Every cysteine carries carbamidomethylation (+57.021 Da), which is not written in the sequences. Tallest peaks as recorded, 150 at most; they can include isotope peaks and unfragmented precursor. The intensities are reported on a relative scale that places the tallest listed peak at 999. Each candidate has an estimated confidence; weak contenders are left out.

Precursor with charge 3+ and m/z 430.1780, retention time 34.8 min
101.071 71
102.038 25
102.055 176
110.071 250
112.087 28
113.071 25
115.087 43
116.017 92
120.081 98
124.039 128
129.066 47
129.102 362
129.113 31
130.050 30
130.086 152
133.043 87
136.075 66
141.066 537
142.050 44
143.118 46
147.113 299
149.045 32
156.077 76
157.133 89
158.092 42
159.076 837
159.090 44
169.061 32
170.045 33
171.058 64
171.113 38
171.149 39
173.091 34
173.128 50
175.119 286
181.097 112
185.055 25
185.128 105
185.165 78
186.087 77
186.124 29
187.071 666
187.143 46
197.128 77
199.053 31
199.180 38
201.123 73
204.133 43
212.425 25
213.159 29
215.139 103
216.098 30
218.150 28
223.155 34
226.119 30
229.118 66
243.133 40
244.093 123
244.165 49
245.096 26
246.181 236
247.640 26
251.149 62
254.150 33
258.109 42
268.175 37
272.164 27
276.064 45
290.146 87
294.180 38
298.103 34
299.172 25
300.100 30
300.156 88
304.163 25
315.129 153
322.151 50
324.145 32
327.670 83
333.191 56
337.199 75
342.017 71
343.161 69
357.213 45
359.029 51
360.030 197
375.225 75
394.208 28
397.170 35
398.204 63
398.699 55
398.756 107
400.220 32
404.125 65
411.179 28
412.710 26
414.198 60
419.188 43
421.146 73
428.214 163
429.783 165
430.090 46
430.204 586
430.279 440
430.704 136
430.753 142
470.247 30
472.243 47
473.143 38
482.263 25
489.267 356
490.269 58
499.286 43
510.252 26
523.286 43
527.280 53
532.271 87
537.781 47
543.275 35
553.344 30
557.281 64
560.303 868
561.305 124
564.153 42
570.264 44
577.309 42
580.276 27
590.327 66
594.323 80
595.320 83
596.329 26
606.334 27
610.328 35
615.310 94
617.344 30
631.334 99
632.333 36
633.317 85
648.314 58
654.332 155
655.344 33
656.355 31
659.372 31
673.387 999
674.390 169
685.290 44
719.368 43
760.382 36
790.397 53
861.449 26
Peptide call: CDQCAPSHWK
P(correct): 90%
Modified residues: only the fixed ones
Formula: C53H77N17O17S2
Calculated mass: 1287.5125 Da
Mass error: -0.2 ppm
Explained intensity: 12%
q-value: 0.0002
Taxon: Mus musculus
Residues the ladder does not order: C1-D2
Assigned peaks:
- y(1)-H2O, 129.102
- y(1), 147.113
- imm(H), 110.071
- y(5), 654.332
- y(1)-NH3, 130.086
- a(1), 133.043
- y(5)²⁺, 327.670
- imm(Q), 101.071
- b(3), 404.125
- y(4), 557.281
- y(2), 333.191
- b(2), 276.064
- imm(W), 159.090
- b(4), 564.153
- y(3), 470.247
Probable second peptide in the scan: GELANEVK [z=2] - b(2) 187.071, y(2) 246.181, b(3) 300.156, y(3) 375.225, y(4) 489.267, y(5) 560.303, y(6) 673.387

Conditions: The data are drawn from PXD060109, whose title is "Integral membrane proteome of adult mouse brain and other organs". The sample was obtained from Mus musculus. Recorded for this sample: genotype: wild type; material: lung; extract: integral membrane fraction (carbonate-extracted); time: adult. The protease here was trypsin.